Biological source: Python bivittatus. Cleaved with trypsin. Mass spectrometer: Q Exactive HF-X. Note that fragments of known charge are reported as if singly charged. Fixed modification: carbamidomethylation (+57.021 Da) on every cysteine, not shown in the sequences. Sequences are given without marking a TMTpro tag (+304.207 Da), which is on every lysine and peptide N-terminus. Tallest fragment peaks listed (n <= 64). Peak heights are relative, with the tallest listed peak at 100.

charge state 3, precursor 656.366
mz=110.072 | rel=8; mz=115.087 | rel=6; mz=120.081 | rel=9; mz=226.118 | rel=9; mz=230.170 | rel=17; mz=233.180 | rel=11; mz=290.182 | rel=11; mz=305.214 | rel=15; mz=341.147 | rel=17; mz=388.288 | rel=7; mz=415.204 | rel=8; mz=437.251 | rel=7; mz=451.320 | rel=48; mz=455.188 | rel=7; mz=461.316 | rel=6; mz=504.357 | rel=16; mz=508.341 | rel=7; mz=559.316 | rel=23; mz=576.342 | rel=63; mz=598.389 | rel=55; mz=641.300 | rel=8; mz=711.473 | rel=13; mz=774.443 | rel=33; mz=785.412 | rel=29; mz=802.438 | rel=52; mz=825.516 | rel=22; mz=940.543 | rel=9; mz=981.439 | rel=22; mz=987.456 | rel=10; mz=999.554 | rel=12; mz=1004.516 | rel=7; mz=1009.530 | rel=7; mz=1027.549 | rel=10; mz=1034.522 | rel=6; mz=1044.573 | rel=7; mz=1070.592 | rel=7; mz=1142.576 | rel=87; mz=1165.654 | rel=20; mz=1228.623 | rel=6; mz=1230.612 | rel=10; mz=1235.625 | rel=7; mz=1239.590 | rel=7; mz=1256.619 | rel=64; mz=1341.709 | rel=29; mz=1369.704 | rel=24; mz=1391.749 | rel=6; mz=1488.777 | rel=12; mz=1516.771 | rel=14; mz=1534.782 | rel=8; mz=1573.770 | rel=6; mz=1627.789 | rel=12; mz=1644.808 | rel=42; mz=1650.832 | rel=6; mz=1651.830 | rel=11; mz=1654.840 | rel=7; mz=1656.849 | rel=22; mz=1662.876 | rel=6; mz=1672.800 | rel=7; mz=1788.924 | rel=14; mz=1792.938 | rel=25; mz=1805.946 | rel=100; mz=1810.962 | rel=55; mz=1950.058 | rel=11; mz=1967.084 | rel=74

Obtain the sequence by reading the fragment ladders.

The uncharged mass of the precursor at m/z 656.366 (3+) is 1966.076 Da.

y series (read from the C-terminus; start 19.018, water plus a proton):
y1 451.320: +432.302 = K(+304.21)
y2 598.389: +147.069 = F
y3 711.473: +113.084 = L/I
y4 825.516: +114.043 = N
y5 940.543: +115.027 = D
y7 1165.654: +225.111 = a gap that could be P + Q
y9 1391.749: +226.095 = a gap that could be E + P
MH+ minus the last y ion: 575.33 = a gap that could be D + R, after taking off the terminal +304.21

b ladder, read from the N-terminal end, beginning with a proton (1.007):
b1 461.316: +460.309 = R with the terminal +304.21
b2 576.342: +115.026 = D
b4 802.438: +226.096 = a gap that could be E + P
b6 1027.549: +225.111 = a gap that could be P + Q
b7 1142.576: +115.027 = D
b8 1256.619: +114.043 = N
b9 1369.704: +113.085 = L/I
b10 1516.771: +147.067 = F
Interval from the last b ion to the full peptide (MH+ less H2O): 432.30 = K(+304.21)

That gives RD{226.096}{225.111}DNLFK; these steps do not settle the rest. Mass does not tell L from I, so L stands for either.

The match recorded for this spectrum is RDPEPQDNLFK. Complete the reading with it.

226.096 = PE (calculated 226.095)
225.111 = PQ (calculated 225.111)
Total: 1966.077 Da calculated, 1966.076 Da from the precursor.

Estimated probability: 99%
Assigned peaks: 120.081 = imm(F); 226.118 = PQ internal; 305.214 = whole tag; 341.147 = PQD internal; 451.320 = y1+; 455.188 = PQDN internal; 461.316 = b1+; 559.316 = b2-NH3+; 576.342 = b2+; 598.389 = y2+; 711.473 = y3+; 774.443 = a4+; 785.412 = b4-NH3+; 802.438 = b4+; 825.516 = y4+; 940.543 = y5+; 999.554 = a6+; 1009.530 = b6-H2O+; 1027.549 = b6+; 1142.576 = b7+; 1165.654 = y7+; 1228.623 = a8+; 1239.590 = b8-NH3+; 1256.619 = b8+; 1341.709 = a9+; 1369.704 = b9+; 1391.749 = y9+; 1488.777 = y10-H2O+; 1516.771 = b10+; 1967.084 = p+